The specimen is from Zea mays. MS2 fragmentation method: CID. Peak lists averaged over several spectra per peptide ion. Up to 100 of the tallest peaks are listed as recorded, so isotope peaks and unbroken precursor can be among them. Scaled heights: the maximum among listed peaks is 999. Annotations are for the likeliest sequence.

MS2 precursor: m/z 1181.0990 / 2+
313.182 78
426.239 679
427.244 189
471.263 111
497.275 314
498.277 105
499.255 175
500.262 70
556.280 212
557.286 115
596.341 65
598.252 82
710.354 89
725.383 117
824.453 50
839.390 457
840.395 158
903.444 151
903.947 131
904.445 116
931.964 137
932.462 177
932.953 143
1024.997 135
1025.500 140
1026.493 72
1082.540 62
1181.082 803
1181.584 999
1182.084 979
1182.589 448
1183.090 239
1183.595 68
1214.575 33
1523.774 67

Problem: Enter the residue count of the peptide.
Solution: It has 23 residues.

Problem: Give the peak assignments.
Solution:
ion	m/z
y4	426.239
y5 +A	497.275
y6 +V	596.341
y7 +E	725.383
y8 +V	824.453
y10 +EE	1082.540
y17 2+	903.444
y18 2+ +G	931.964
y19 2+ +W	1024.997
b4	313.182
b5 +W	499.255
b6 +G	556.280
b8 +PG	710.354
b9 +E	839.390
a5	471.263
parent 2+	1181.082
y4 13C	427.244
y5 13C	498.277
b5 13C	500.262
b6 13C	557.286
b9 13C	840.395
y17 2+ 13C	903.947
y17 2+ 13C2	904.445
y18 2+ 13C	932.462
y18 2+ 13C2	932.953
y19 2+ 13C	1025.500
parent 2+ 13C	1181.584
parent 2+ 13C2	1182.084
parent 2+ 13C3	1182.589

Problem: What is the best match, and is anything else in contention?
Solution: AAVAWGPGEPLVMEEVEVAPPGR - confident, 99%

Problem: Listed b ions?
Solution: b4, b5, b6, b8 and b9.